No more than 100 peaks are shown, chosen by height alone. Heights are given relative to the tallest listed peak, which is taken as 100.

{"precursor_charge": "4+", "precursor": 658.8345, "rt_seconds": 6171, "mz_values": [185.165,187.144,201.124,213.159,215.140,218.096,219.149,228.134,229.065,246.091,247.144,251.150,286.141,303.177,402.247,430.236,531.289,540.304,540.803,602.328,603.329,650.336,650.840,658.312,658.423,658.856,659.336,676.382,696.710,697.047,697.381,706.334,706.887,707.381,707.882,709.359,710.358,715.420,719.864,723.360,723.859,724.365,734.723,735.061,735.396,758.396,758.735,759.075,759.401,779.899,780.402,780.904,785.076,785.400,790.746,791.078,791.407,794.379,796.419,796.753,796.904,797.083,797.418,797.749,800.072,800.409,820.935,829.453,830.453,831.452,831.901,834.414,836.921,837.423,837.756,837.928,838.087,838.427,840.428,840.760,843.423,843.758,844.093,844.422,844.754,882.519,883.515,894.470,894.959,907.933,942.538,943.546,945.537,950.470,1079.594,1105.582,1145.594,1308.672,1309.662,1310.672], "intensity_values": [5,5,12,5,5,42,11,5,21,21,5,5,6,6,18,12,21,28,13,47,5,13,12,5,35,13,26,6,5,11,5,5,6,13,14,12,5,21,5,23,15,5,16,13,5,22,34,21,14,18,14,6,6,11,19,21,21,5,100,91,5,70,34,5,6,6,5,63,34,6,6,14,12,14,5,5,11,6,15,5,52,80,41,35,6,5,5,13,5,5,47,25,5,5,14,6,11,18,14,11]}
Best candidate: NMNANLRMQFLGYHLNIAEVGAR
Est. probability: 0.99
Other possibilities: none found
Mass error: -2.8 ppm; Matched intensity: 53%; Bond coverage: 14 of 22; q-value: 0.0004; Protein match: Vitellogenin (NEMVEDRAFT_v1g205229, A7S177); Residues: 745-767; Stretches of unproven order: N1-M2, L6-F10, G12-Y13, G21-R23
Peak identities: [(796.419, "y(21)^3"), (796.753, "y(21)^3 iso1"), (797.083, "y(21)^3 iso2"), (829.453, "y(8)"), (602.328, "y(6)"), (942.538, "y(9)"), (218.096, "a(2)"), (797.418, "y(21)^3 iso3"), (758.735, "y(20)^3 iso1"), (830.453, "y(8) iso1"), (540.304, "y(10)^2"), (943.546, "y(9) iso1"), (758.396, "y(20)^3"), (246.091, "b(2)"), (759.075, "y(20)^3 iso2"), (229.065, "b(2)-NH3"), (715.420, "y(7)"), (531.289, "y(5)"), (402.247, "y(4)"), (734.723, "y(19)^3"), (1079.594, "y(10)"), (735.061, "y(19)^3 iso1"), (650.336, "y(12)^2"), (540.803, "y(10)^2 iso1"), (650.840, "y(12)^2 iso1"), (697.047, "y(18)^3 iso1"), (303.177, "y(3)"), (286.141, "internal-EVG"), (831.452, "y(8) iso2"), (706.887, "y(13)^2"), (950.470, "b(16)-H2O^2"), (697.381, "y(18)^3 iso2"), (251.150, "internal-HL"), (735.396, "y(19)^3 iso2"), (696.710, "y(18)^3"), (228.134, "internal-NL"), (603.329, "y(6) iso1")]

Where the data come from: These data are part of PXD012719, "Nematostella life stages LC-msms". Sample: Nematostella vectensis. Protein cleavage by trypsin. Acquisition: HCD on Q Exactive.